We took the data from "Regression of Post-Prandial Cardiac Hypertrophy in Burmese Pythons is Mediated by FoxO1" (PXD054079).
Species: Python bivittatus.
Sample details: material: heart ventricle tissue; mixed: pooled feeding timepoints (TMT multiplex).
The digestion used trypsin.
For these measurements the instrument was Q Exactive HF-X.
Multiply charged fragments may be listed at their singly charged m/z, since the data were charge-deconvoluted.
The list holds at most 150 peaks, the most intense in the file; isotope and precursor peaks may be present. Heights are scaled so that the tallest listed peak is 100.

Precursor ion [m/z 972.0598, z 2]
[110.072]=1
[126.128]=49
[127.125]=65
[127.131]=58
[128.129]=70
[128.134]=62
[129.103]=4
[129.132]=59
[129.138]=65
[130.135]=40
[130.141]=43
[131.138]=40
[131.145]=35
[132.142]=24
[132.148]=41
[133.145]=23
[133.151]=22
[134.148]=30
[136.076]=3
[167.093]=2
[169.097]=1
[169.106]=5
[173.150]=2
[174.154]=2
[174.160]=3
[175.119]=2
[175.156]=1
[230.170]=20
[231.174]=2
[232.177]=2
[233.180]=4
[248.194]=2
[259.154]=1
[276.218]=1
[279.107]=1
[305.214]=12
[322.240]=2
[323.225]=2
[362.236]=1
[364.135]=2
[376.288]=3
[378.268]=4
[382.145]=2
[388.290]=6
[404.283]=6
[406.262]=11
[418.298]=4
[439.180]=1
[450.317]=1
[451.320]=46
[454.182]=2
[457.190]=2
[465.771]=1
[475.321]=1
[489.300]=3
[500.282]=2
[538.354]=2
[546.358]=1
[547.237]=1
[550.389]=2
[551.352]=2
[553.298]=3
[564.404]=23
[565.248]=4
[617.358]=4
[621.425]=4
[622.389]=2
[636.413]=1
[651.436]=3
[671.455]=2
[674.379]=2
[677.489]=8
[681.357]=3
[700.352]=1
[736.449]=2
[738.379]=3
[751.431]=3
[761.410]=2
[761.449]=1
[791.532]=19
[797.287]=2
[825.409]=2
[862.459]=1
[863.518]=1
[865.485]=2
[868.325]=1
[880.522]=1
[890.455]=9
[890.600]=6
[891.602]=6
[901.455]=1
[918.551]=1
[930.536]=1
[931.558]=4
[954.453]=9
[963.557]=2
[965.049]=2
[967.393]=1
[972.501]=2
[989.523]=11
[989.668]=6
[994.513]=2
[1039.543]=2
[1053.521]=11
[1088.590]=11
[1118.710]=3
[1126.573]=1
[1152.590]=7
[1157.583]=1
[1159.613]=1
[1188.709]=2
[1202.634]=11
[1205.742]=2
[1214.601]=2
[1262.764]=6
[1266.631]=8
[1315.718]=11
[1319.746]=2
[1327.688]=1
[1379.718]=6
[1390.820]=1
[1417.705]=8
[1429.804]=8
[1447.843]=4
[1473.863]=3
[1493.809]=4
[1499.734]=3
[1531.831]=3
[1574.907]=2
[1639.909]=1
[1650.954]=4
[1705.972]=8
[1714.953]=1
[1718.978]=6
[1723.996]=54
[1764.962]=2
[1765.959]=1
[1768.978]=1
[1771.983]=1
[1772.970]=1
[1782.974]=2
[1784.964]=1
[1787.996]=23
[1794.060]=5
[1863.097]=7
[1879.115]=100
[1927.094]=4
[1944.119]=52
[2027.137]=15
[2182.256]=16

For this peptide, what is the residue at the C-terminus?
Residue: lysine (K).

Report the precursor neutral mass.
In daltons, 1942.105, from (m/z − 1.00728) × 2.

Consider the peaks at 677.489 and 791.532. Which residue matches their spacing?
The step is 114.043; asparagine (N) has residue mass 114.043 and matches it.

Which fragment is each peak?
451.320 -> y1+ | 564.404 -> y2+ | 677.489 -> y3+ | 791.532 -> y4+ | 890.600 -> y5+ | 989.668 -> y6+ | 1118.710 -> y7+ | 1205.742 -> y8+ | 1262.764 -> y9+ | 1390.820 -> y10+ | 406.262 -> b1+ | 553.298 -> b2+ | 681.357 -> b3+ | 738.379 -> b4+ | 825.409 -> b5+ | 954.453 -> b6+ | 1053.521 -> b7+ | 1152.590 -> b8+ | 1266.631 -> b9+ | 1379.718 -> b10+ | 1188.709 -> y8-NH3+ | 1473.863 -> y11-CH4SO+ | 489.300 -> b2-CH4SO+ | 617.358 -> b3-CH4SO+ | 674.379 -> b4-CH4SO+ | 761.410 -> b5-CH4SO+ | 890.455 -> b6-CH4SO+ | 989.523 -> b7-CH4SO+ | 1088.590 -> b8-CH4SO+ | 1202.634 -> b9-CH4SO+ | 1315.718 -> b10-CH4SO+ | 378.268 -> a1+ | 963.557 -> p-NH3++ | 305.214 -> intact tag | 126.128 -> reporter | 127.125 -> reporter | 127.131 -> reporter | 128.129 -> reporter | 128.134 -> reporter | 129.132 -> reporter | 129.138 -> reporter | 130.135 -> reporter | 130.141 -> reporter | 131.138 -> reporter | 131.145 -> reporter | 132.142 -> reporter | 132.148 -> reporter | 133.145 -> reporter | 133.151 -> reporter | 134.148 -> reporter | 891.602 -> y5+ M+1

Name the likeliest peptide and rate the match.
[TMTpro]-TM[Oxidation]QGSEVVNILK[TMTpro] - very high

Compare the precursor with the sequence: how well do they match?
Using the theoretical m/z of 972.0600, one obtains an error of -0.2 ppm.

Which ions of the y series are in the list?
y1, y2, y3, y4, y5, y6, y7, y8, y9 and y10.

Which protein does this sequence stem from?
Programmed cell death 6-interacting protein-like (LOC103061131, A0A9F2WI52), residues 90 to 101.

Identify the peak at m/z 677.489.
Ion y3+ is the peak at m/z 677.489: the last 3 residues (ILK), charge 1+.